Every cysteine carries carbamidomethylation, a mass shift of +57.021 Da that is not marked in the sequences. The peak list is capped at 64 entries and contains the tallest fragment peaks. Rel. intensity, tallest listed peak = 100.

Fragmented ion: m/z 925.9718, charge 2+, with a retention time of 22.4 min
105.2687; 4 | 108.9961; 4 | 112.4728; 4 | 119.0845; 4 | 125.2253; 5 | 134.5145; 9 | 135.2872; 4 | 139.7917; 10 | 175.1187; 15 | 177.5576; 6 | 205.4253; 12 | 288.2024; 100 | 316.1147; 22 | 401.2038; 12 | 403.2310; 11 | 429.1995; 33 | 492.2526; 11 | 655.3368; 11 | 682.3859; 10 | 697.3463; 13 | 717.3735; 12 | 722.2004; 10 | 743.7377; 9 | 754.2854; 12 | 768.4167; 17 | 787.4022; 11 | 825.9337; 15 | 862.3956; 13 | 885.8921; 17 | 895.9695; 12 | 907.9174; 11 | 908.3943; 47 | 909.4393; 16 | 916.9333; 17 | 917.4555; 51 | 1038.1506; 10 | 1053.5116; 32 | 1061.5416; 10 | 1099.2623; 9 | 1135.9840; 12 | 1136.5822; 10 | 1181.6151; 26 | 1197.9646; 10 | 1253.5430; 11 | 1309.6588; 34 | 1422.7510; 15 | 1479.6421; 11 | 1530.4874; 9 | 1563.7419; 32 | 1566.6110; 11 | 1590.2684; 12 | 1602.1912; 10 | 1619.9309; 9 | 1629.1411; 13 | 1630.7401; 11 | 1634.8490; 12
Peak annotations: {"175.1187": "y1", "288.2024": "y2", "403.2310": "y3", "787.4022": "y7", "1053.5116": "y9", "1181.6151": "y10", "1309.6588": "y11", "655.3368": "y11^2+", "1422.7510": "y12", "768.4167": "y13^2+", "825.9337": "y14^2+", "316.1147": "b3", "429.1995": "b4", "1563.7419": "b14", "401.2038": "a4", "917.4555": "p-NH3^2+"}
Possible identities:
1. AEDLIQKEHANQADIR (confidence 99%)
Mods: none | Chemical formula: C77H127N25O28 | Calculated mass: 1849.9282 Da | Precursor mass error: +0.4 ppm | Backbone bonds with an ion: 10 of 15 | Measured neutral mass: 1849.929 Da | Stretches of unproven order: A1-E2, E8-H9, A10-A13

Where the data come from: Conditions of this sample: run type: standard. The method of fragmentation was HCD. The peptides are synthetic standards.